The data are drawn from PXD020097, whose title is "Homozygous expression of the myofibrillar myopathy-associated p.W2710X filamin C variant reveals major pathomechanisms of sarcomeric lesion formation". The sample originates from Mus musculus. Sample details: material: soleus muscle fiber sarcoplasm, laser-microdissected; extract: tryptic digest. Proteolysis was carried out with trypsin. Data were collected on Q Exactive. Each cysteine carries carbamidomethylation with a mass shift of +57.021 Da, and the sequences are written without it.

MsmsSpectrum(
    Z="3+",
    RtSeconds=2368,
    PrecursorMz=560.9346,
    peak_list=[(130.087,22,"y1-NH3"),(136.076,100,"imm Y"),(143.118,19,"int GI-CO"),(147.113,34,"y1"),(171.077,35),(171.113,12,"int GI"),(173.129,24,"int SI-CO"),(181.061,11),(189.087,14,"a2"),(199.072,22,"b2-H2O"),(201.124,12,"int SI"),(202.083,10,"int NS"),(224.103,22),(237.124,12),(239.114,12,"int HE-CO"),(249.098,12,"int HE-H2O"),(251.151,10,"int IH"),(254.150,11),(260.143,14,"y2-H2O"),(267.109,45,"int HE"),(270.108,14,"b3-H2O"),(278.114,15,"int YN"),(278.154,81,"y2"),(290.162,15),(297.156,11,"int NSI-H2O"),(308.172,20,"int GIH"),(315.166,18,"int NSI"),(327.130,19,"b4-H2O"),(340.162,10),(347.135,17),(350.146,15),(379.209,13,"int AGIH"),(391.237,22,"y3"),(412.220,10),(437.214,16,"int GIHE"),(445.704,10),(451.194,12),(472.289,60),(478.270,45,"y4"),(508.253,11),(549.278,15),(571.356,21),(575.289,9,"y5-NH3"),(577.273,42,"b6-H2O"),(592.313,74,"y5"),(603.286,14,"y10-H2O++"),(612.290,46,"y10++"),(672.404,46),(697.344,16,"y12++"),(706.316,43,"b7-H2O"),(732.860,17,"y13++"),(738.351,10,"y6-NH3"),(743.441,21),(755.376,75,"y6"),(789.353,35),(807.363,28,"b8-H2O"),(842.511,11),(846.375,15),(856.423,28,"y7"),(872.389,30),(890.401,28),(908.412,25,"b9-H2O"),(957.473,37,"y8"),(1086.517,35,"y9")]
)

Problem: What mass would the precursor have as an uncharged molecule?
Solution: 1679.782 Da = 3 × (m/z − 1.00728).

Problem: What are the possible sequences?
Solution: ESAGIHETTYNSIMK
Probability correct: 99%

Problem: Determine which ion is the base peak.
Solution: Assignment for m/z 136.076: imm Y, i.e. the immonium ion of tyrosine.

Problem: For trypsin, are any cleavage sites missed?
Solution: None were missed.

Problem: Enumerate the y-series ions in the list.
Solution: y1, y2, y3, y4, y5, y6, y7, y8, y9, y10, y12 and y13.

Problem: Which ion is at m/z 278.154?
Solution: mz=278.154; ion=y2; description=the last 2 residues (MK), charge 1+